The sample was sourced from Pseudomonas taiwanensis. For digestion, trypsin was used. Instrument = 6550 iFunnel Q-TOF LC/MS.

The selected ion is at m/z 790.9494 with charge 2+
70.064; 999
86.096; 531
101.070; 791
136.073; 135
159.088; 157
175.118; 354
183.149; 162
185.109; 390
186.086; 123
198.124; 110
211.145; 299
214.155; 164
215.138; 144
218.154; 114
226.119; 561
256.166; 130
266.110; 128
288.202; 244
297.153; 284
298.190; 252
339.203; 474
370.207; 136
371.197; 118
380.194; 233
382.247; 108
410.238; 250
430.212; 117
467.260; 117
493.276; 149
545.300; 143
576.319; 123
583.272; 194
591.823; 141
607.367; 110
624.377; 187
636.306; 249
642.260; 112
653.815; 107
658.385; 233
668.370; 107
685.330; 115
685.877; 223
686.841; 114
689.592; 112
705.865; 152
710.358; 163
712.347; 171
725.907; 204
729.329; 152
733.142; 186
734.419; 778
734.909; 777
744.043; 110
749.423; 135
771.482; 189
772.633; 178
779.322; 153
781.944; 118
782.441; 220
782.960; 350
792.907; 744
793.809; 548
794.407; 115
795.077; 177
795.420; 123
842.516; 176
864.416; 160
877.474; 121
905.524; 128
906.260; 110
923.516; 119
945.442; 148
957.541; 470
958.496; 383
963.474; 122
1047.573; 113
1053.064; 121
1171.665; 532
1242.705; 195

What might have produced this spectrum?
IPQATLDALLEQLR
Assignment confidence: confident

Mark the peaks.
[(70.06, "imm. P"), (101.07, "imm. Q"), (734.42, "y13++"), (1171.67, "y10+"), (86.10, "imm. L/I"), (339.20, "b3+"), (957.54, "y8+"), (175.12, "y1+"), (211.15, "b2+"), (297.15, "PQA internal"), (410.24, "b4+"), (288.20, "y2+"), (658.39, "y5+"), (685.88, "y12++"), (782.44, "p-NH3++"), (725.91, "y13-NH3++"), (1242.71, "y11+"), (771.48, "y6+"), (624.38, "b6+"), (842.52, "y7+"), (183.15, "a2+"), (493.28, "b5-H2O+"), (545.30, "y4+"), (905.52, "b9-H2O+"), (923.52, "b9+"), (781.94, "p-H2O++"), (382.25, "a4+")]